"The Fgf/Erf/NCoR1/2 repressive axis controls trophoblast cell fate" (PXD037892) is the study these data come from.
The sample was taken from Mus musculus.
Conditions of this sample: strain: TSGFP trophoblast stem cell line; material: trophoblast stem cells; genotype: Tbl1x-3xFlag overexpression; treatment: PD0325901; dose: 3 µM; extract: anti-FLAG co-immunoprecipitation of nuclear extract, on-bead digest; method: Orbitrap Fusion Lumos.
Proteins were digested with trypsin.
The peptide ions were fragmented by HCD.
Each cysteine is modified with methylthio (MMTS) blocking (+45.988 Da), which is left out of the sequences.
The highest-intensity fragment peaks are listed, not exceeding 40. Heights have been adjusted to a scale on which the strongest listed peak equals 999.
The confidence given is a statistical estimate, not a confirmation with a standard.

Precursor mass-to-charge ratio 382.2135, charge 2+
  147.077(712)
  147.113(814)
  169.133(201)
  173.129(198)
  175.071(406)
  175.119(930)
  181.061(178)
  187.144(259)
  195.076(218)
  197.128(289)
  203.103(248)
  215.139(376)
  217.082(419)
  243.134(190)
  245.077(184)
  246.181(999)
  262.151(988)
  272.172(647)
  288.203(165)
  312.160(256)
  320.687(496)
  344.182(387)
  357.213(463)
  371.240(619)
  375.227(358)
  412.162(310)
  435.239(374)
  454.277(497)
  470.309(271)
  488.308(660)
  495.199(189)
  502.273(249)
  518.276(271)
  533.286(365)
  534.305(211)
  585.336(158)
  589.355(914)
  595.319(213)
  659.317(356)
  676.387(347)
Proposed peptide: SSTLEVK (confidence 99%)
Chemical formula: C32H58N8O13 | Monoisotopic mass: 762.4123 Da | Precursor mass error: +0.1 ppm | Explained intensity: 37% | Cleavages seen: 6 of 6 | Organism: Mus musculus | Observed mass: 762.412 Da | Order not fixed by the main ion series: none
Fragment ions:
y1: 147.113
y2: 246.181
y3: 375.227
y4: 488.308
y5: 589.355
y6: 676.387
b2: 175.071
y3-18: 357.213
a2: 147.077
internal TLE: 344.182